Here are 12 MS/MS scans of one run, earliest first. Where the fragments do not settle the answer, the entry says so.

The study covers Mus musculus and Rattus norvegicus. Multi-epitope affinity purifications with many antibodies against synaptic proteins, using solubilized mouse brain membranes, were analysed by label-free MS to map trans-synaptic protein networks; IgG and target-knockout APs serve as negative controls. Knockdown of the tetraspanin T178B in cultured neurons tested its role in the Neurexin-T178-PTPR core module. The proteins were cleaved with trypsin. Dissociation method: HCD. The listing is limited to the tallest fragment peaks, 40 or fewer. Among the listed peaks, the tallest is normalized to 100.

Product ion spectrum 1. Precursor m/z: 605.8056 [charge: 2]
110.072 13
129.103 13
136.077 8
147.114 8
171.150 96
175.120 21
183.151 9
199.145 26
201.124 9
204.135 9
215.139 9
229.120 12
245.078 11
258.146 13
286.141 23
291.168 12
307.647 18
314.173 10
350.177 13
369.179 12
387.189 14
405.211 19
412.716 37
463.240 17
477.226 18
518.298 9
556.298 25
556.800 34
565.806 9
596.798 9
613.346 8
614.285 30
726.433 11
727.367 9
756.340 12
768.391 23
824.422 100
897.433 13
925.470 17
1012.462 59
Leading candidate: no reliable match

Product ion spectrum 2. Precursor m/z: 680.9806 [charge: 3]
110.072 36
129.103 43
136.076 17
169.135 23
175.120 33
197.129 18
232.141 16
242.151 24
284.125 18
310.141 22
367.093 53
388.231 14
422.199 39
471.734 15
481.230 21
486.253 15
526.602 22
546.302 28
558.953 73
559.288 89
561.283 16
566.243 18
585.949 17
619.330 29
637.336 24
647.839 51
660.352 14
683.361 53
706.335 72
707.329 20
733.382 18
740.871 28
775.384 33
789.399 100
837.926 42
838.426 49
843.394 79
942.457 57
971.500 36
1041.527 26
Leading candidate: TC[+47.9847]NPPDAGPVVVHC[+57.0215]SAGVGR
Match probability: 0.85
Modified residues: trioxidation on C2 and carbamidomethylation on C14; Mass error: +2.3 ppm; Stretches of unproven order: T1-N3, P9-V10, S15-A16, G17-V18
Annotated peaks:
* 110.072 = imm. H
* 169.135 = int. PV-CO
* 175.120 = y1
* 197.129 = int. PV
* 232.141 = y2
* 284.125 = int. PDA
* 310.141 = int. PPD
* 367.093 = b3
* 388.231 = y4
* 422.199 = y8++
* 471.734 = y9++
* 546.302 = y6
* 558.953 = y17+++
* 559.288 = y17+++ M+1
* 619.330 = y12++
* 647.839 = y13++
* 683.361 = y14++
* 706.335 = y7
* 740.871 = y15++
* 789.399 = y16++
* 837.926 = y17++
* 838.426 = y17++ M+1
* 843.394 = y8
* 942.457 = y9
* 1041.527 = y10

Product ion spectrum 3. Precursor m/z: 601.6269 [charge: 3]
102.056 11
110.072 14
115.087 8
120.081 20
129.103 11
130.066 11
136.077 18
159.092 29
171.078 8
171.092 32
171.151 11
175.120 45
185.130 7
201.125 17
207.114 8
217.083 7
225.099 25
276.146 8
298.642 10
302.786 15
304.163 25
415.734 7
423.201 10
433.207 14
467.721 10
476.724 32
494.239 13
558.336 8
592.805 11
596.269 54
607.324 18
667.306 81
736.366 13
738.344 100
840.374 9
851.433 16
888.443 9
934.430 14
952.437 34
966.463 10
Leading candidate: [+27.9949]-KHEAIETDIAAYEER
Match probability: 0.80
Competing matches: K[+27.9949]HEAIETDIAAYEER, probability 0.05
Localization is not certain.
Annotated peaks, assuming the first:
* 102.056 = imm. E
* 110.072 = imm. H
* 129.103 = a1
* 136.077 = imm. Y
* 175.120 = y1
* 185.130 = int. AI
* 217.083 = int. TD
* 276.146 = b2-H2O
* 298.642 = y4++
* 304.163 = y2
* 423.201 = b3
* 433.207 = y3
* 467.721 = b8-H2O++
* 476.724 = b8++
* 494.239 = b4
* 596.269 = y4
* 607.324 = b5
* 667.306 = y5
* 736.366 = b6
* 738.344 = y6
* 851.433 = y7
* 934.430 = b8-H2O
* 952.437 = b8
* 966.463 = y8

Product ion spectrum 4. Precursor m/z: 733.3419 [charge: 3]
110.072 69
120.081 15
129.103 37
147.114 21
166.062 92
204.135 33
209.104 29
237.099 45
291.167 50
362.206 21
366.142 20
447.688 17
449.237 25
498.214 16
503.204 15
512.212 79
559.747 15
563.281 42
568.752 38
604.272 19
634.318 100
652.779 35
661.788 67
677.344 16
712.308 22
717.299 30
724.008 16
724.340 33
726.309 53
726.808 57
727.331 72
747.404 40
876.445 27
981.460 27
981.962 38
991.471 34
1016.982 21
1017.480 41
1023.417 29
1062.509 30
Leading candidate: [+27.9949]-HAEQERDELADEIANSASGK
Match probability: 0.80
Annotated peaks:
* 110.072 = imm. H
* 129.103 = y1-H2O
* 147.114 = y1
* 166.062 = b1
* 204.135 = y2
* 209.104 = a2
* 237.099 = b2
* 291.167 = y3
* 362.206 = y4
* 366.142 = b3
* 447.688 = b7++
* 449.237 = y5
* 503.204 = b8-H2O++
* 512.212 = b8++
* 559.747 = b9-H2O++
* 563.281 = y6
* 568.752 = b9++
* 604.272 = b10++
* 634.318 = y7
* 652.779 = b11-H2O++
* 661.788 = b11++
* 717.299 = b12-H2O++
* 726.309 = b12++
* 726.808 = b12++ M+1
* 727.331 = parent-H2O+++
* 747.404 = y8
* 876.445 = y9
* 981.460 = y18++
* 981.962 = y18++ M+1
* 991.471 = y10
* 1016.982 = y19++
* 1017.480 = y19++ M+1
* 1023.417 = b8
* 1062.509 = y11

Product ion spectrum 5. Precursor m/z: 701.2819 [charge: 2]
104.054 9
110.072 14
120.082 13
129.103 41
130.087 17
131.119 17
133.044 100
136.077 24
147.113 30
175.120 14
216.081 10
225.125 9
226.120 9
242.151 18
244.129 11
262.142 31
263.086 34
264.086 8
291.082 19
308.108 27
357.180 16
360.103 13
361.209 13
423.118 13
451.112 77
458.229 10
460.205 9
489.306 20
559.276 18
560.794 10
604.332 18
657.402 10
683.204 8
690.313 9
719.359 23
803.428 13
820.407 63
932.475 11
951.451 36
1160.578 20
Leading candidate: C[+39.9949]FC[+57.0215]MTDDKVDK
Match probability: 0.75
Annotated peaks:
* 104.054 = imm. M
* 120.082 = imm. F
* 129.103 = y1-H2O
* 130.087 = y1-NH3
* 133.044 = imm. C(cam)
* 147.113 = y1
* 244.129 = y2-H2O
* 262.142 = y2
* 263.086 = a2
* 291.082 = b2
* 308.108 = int. FC[+57.0215]
* 361.209 = y3
* 423.118 = a3
* 451.112 = b3
* 458.229 = int. DDKV
* 460.205 = int. TDDK
* 489.306 = y4
* 604.332 = y5
* 683.204 = b5
* 719.359 = y6
* 820.407 = y7
* 951.451 = y8

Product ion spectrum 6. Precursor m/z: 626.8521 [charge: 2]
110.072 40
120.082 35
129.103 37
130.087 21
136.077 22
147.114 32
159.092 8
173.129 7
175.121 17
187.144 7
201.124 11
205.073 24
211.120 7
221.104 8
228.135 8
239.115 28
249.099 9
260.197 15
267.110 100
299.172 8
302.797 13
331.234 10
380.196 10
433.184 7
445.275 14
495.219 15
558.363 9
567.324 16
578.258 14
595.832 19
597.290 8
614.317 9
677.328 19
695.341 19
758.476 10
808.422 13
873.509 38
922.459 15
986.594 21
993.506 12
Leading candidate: [+27.9949]-THIDTVINALK
Match probability: 0.85
Modified residues: formylation on the N-terminus; Mass error: +5.9 ppm; Stretches of unproven order: T1-H2, T5-V6
Annotated peaks:
* 110.072 = imm. H
* 129.103 = y1-H2O
* 130.087 = y1-NH3
* 147.114 = y1
* 173.129 = int. TV-CO
* 201.124 = int. TV
* 228.135 = int. IN
* 239.115 = a2
* 249.099 = b2-H2O
* 260.197 = y2
* 267.110 = b2
* 299.172 = int. INA
* 331.234 = y3
* 380.196 = b3
* 445.275 = y4
* 495.219 = b4
* 558.363 = y5
* 578.258 = b5-H2O
* 677.328 = b6-H2O
* 695.341 = b6
* 758.476 = y7
* 808.422 = b7
* 873.509 = y8
* 922.459 = b8
* 986.594 = y9
* 993.506 = b9

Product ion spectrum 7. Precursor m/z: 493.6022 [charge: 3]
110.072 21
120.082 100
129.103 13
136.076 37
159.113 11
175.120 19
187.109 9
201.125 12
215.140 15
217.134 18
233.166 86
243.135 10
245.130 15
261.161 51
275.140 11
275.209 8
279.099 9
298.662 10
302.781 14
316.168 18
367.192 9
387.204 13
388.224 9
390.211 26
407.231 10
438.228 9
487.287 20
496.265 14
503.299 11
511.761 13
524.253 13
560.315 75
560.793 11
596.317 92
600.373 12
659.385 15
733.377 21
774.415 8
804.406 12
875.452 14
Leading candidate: FLVPFAAHPLD[-18.0106]GGR
Match probability: 0.85
Modified residues: dehydration on D11; Mass error: +1.2 ppm; Stretches of unproven order: F1-L2, V3-P4, P9-G13
Annotated peaks:
* 110.072 = imm. H
* 120.082 = imm. F
* 175.120 = y1
* 217.134 = int. PF-CO
* 233.166 = a2
* 245.130 = int. PF
* 261.161 = b2
* 298.662 = y6++
* 316.168 = int. PFA
* 367.192 = y7++
* 387.204 = int. PFAA
* 438.228 = y9++
* 511.761 = y10++
* 596.317 = y6
* 733.377 = y7
* 804.406 = y8
* 875.452 = y9

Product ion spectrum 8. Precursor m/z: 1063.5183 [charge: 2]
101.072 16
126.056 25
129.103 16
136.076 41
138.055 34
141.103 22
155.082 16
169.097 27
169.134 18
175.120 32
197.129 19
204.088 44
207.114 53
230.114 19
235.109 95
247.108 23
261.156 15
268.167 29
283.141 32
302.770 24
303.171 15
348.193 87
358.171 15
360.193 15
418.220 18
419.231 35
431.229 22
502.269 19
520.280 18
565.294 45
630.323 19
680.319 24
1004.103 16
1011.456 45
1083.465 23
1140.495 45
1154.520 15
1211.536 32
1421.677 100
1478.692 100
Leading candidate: unassigned

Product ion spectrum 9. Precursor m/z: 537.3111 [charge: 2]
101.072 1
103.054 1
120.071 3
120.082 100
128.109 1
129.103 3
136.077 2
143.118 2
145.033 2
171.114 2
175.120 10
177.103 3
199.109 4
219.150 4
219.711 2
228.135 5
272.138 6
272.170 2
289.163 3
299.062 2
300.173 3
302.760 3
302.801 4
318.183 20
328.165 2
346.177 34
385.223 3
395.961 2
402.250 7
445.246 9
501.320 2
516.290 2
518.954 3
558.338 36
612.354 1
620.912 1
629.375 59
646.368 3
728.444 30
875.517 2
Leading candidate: [+27.9949]-LGFVAGVINR
Match probability: 0.85
Modified residues: formylation on the N-terminus; Mass error: +4.4 ppm; Stretches of unproven order: L1-G2
Annotated peaks:
* 120.082 = imm. F
* 171.114 = a2
* 175.120 = y1
* 199.109 = b2
* 228.135 = int. IN
* 272.138 = y2-NH3
* 289.163 = y2
* 318.183 = a3
* 328.165 = b3-H2O
* 346.177 = b3
* 385.223 = y3-NH3
* 402.250 = y3
* 445.246 = b4
* 501.320 = y4
* 558.338 = y5
* 612.354 = y6-NH3
* 629.375 = y6
* 728.444 = y7
* 875.517 = y8

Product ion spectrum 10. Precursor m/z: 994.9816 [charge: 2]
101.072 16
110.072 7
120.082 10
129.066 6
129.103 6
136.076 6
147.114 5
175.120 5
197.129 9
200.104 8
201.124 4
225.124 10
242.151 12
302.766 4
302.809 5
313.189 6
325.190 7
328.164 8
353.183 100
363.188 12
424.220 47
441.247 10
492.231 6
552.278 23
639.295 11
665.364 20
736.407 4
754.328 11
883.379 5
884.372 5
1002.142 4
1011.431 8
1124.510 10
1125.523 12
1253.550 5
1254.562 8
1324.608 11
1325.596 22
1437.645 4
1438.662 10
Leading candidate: [-18.0106]-ELQAQIAELQEDFESEK
Match probability: 0.75
Annotated peaks:
* 101.072 = imm. Q
* 120.082 = imm. F
* 129.103 = y1-H2O
* 147.114 = y1
* 197.129 = a2
* 200.104 = int. QA
* 225.124 = b2
* 242.151 = int. LQ
* 313.189 = int. LQA
* 325.190 = a3
* 328.164 = int. QAQ
* 353.183 = b3
* 363.188 = y3
* 424.220 = b4
* 441.247 = int. LQAQ
* 492.231 = y4
* 552.278 = b5
* 639.295 = y5
* 665.364 = b6
* 736.407 = b7
* 754.328 = y6
* 883.379 = y7
* 1011.431 = y8
* 1124.510 = y9
* 1125.523 = y9 M+1
* 1253.550 = y10
* 1324.608 = y11

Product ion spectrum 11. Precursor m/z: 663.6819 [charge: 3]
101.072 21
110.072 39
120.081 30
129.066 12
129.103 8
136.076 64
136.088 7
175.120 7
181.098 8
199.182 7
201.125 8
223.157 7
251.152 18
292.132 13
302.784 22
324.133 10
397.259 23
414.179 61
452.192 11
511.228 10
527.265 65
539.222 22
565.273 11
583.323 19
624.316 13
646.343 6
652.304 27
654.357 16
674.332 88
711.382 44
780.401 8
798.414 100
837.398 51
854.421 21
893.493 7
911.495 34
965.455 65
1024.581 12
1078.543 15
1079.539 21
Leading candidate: [+27.9949]-TFHIFYQLLSGAGEHLK
Match probability: 0.85
Modified residues: formylation on the N-terminus; Mass error: +4.2 ppm; Stretches of unproven order: T1-H3, G13-E14, H15-K17
Annotated peaks:
* 101.072 = imm. Q
* 110.072 = imm. H
* 120.081 = imm. F
* 129.066 = int. GA
* 129.103 = y1-H2O
* 136.076 = imm. Y
* 201.125 = int. LS
* 223.157 = int. HI-CO
* 251.152 = int. HI
* 292.132 = int. YQ
* 324.133 = int. GEH
* 397.259 = y3
* 414.179 = b3
* 527.265 = b4
* 583.323 = y5
* 654.357 = y6
* 674.332 = b5
* 711.382 = y7
* 780.401 = y8-H2O
* 798.414 = y8
* 837.398 = b6
* 893.493 = y9-H2O
* 911.495 = y9
* 965.455 = b7
* 1024.581 = y10
* 1078.543 = b8

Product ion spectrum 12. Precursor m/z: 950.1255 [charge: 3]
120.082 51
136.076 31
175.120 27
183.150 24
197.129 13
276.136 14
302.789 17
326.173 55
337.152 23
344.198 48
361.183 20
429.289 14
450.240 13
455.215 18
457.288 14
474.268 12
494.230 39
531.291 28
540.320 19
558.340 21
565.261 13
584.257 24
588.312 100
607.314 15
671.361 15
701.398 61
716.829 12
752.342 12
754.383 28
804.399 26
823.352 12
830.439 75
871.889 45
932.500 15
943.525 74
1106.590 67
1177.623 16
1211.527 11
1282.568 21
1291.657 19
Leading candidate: [-18.0106]-EQPLDEEMKEAFQNAYLELGGLGER
Match probability: 0.40
Annotated peaks:
* 120.082 = imm. F
* 136.076 = imm. Y
* 175.120 = y1
* 276.136 = int. FQ
* 326.173 = int. PLD
* 337.152 = b3
* 361.183 = y3
* 450.240 = b4
* 455.215 = int. PLDE
* 474.268 = y4
* 531.291 = y5
* 565.261 = b5
* 584.257 = int. PLDEE
* 588.312 = y6
* 701.398 = y7
* 823.352 = b7
* 830.439 = y8
* 871.889 = b15++
* 943.525 = y9
* 1106.590 = y10
* 1177.623 = y11
* 1211.527 = b10
* 1282.568 = b11
* 1291.657 = y12